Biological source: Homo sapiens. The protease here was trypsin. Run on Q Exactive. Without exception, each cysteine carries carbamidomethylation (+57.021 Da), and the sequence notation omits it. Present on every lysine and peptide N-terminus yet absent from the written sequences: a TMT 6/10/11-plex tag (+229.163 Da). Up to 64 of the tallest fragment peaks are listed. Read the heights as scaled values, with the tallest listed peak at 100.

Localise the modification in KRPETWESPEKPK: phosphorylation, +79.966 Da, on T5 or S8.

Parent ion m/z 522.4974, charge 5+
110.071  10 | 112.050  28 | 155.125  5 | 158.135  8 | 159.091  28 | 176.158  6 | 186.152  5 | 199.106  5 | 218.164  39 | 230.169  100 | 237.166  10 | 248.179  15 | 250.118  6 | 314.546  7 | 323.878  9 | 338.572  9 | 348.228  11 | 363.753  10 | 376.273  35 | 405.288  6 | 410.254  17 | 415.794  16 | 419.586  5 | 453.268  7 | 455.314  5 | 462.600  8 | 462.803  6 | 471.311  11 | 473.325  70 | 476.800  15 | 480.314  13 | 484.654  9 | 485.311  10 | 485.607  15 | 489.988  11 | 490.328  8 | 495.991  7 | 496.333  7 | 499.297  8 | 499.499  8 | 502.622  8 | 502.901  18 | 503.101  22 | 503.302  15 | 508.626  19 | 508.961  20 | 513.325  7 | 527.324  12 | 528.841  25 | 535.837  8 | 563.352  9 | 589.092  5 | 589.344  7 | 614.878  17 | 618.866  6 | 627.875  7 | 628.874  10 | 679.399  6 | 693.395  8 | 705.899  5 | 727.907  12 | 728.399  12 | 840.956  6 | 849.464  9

S8 accounts for b7+++ at 462.600, b5++ at 535.837 and b6++ at 628.874, which T5 cannot do. The modification sits at S8, so the peptide is KRPETWES[Phospho]PEKPK.

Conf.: 99%
Peak annotations:
  376.273 y1
  473.325 y2
  237.166 y2++
  415.794 y3++
  480.314 y4++
  528.841 y5++
  485.311 b4++
  323.878 b4+++
  535.837 b5++
  628.874 b6++
  419.586 b6+++
  693.395 b7++
  462.600 b7+++
  455.314 y2-H2O
  471.311 y4-H2O++
  563.352 y6-H3PO4++
  627.875 y7-H3PO4++
  363.753 b2-NH3++
  476.800 b4-NH3++
  527.324 b5-NH3++
  727.907 b8-H3PO4++
  840.956 b10-H3PO4++
  502.901 p-H3PO4^5
  159.091 imm W
  230.169 intact tag
  503.101 p-H3PO4^5 isotope
  503.302 p-H3PO4^5 2nd isotope